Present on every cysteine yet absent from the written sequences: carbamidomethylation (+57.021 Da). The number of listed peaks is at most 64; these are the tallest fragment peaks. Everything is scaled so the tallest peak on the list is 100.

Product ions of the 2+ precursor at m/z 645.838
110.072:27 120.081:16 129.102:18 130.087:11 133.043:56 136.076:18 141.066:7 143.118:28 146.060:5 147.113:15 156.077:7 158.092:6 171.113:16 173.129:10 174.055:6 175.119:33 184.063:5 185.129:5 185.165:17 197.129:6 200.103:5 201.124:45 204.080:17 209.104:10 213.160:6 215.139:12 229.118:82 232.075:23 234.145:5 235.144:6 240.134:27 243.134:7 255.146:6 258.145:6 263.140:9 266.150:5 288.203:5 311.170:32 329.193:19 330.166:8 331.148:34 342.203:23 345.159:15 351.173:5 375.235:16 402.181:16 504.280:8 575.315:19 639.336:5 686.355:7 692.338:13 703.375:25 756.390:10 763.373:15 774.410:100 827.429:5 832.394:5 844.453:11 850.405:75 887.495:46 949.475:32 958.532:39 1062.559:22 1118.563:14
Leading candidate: VELVSASFEGPR
Confidence: 0.99
Chemical formula: C57H91N15O19 | Calculated mass: 1289.6616 Da | Matched intensity: 35% | Protein: SFRICE_013279 (SFRICE_013279, A0A2H1WE82) | Location: 26-37 | Taxon: Spodoptera frugiperda | Order not fixed by the main ion series: V1-E2, S7-E9, G10-P11
Ion assignments: 175.119 is y1 +R; 329.193 is y3 +GP; 692.338 is y6 +SFE; 763.373 is y7 +A; 850.405 is y8 +S; 949.475 is y9 +V; 1062.559 is y10 +L; 229.118 is b2 +VE; 342.203 is b3 +L; 158.092 is y1-NH3; 255.146 is y2-NH3; 832.394 is y8-H2O; 201.124 is a2; 240.134 is internal VSA-H2O; 258.145 is internal VSA; 120.081 is Imm-F

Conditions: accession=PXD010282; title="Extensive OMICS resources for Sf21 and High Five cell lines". The study covers Spodoptera frugiperda and Trichoplusia ni. The sample: strain: Sf21; material: cells; extract: tryptic peptides, high pH reversed-phase prefractionated; method: MaxQuant Andromeda peak list, HCD FTMS. Enzyme: trypsin. Multiply charged fragments may be listed at their singly charged m/z, since the data were charge-deconvoluted.